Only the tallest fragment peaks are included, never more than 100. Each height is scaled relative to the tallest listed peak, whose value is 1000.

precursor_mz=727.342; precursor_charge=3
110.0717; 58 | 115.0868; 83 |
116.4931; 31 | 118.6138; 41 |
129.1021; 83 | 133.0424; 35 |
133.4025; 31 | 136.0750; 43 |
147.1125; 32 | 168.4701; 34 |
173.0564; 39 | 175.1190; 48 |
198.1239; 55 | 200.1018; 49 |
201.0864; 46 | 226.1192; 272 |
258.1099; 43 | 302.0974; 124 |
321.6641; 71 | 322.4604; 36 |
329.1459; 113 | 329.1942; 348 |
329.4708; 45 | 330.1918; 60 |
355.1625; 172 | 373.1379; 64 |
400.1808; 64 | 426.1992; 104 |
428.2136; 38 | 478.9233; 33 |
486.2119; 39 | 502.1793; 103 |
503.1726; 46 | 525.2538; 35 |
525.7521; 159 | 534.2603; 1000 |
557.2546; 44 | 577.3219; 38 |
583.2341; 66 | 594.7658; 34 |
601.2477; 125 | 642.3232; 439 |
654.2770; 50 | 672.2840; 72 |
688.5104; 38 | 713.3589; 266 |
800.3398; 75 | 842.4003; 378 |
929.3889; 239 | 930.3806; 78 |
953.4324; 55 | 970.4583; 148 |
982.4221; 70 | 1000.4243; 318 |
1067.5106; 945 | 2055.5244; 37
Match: DGEAEVAQEAIPQEAPTDGPR (0.99)
Chemical formula: C90H142N26O37
Explained intensity: 86%
Protein match: EH domain-binding protein 1-like protein 1 (Ehbp1l1, Q99MS7)
Position in protein: 1394-1414
Species: Mus musculus
Residues the ladder does not order: D1-G2, P16-D18, G19-P20
Fragment annotation: [(534.26, "y10^2+"), (1067.51, "y10"), (642.32, "y6"), (842.40, "y8"), (329.19, "y3"), (1000.42, "b10"), (226.12, "internal-PQ"), (713.36, "y7"), (929.39, "b9"), (355.16, "internal-PQE"), (525.75, "y10-NH3^2+"), (970.46, "y9"), (601.25, "b6"), (302.10, "b3"), (329.15, "internal-AQE"), (426.20, "internal-PQEA"), (502.18, "b5"), (800.34, "b8"), (672.28, "b7"), (321.66, "y6^2+"), (982.42, "b10-H2O"), (583.23, "b6-H2O"), (373.14, "b4"), (400.18, "internal-AQEA"), (198.12, "internal-PQ-CO"), (953.43, "y9-NH3"), (654.28, "b7-H2O"), (200.10, "internal-AQ"), (175.12, "y1"), (201.09, "internal-EA"), (258.11, "internal-QE"), (173.06, "b2"), (428.21, "internal-EVAQ"), (525.25, "y10-H2O^2+")]

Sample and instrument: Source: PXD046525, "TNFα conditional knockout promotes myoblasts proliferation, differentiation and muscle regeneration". Taxonomy: Mus musculus. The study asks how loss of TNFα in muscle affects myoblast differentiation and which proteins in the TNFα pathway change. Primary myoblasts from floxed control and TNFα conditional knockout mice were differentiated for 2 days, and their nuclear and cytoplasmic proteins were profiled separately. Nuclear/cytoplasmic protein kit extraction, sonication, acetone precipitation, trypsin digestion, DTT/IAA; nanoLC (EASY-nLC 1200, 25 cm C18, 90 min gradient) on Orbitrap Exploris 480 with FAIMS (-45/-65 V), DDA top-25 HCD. Experimental condition: material: primary myoblasts; genotype: floxed control (Tnf flox); time: 2 days differentiation; extract: cytoplasmic protein fraction. Proteins were subjected to digestion with trypsin. Instrument and fragmentation method: Orbitrap Exploris 480, HCD.